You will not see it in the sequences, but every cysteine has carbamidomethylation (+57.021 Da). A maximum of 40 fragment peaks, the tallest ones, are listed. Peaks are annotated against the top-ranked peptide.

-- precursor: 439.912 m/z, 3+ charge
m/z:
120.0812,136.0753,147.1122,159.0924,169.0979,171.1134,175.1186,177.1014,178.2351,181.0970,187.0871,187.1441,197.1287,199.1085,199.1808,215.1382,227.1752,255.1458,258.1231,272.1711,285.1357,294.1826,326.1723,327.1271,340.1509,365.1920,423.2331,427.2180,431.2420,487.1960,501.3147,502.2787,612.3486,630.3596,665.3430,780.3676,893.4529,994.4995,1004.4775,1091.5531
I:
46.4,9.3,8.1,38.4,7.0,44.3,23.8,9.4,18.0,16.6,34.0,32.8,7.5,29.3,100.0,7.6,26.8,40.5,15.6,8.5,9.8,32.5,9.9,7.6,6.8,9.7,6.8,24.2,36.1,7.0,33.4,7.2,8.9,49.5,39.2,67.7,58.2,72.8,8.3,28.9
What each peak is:
  147.1122 y(1)
  294.1826 y(2)
  431.2420 y(3)
  502.2787 y(4)
  665.3430 y(5)
  780.3676 y(6)
  893.4529 y(7)
  994.4995 y(8)
  1091.5531 y(9)
  227.1752 b(2)
  199.1808 a(2)
  171.1134 int(PT-CO)
  181.0970 int(PT-H2O)
  187.1441 int(TL-CO)
  197.1287 int(TL-H2O)
  199.1085 int(PT)
  215.1382 int(TL)
  285.1357 int(HF)
  427.2180 int(PTLD)
  487.1960 int(DYAH)
  120.0812 imm F
  136.0753 imm Y
Match: LLPTLDYAHFK (confident)
PTMs: none
Molecular formula: C64H96N14O16
Theoretical neutral mass: 1316.7129 Da
Share of listed intensity explained: 68%
Protein: Trifunctional enzyme subunit alpha, mitochondrial (LOC113493488, A0A7E5VG73)
Protein positions: 427-437
Termini: one end was not made by the enzyme
Residues whose order the peaks leave open: none

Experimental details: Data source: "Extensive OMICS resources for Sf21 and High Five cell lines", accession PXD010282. The study's record names Spodoptera frugiperda and Trichoplusia ni. Sample details: strain: High Five; material: cells; extract: tryptic peptides, high pH reversed-phase prefractionated; method: MaxQuant Andromeda peak list, HCD FTMS. Cleaved with trypsin. Peaks come from MaxQuant's processed lists, in which most multiply charged fragments are given as 1+.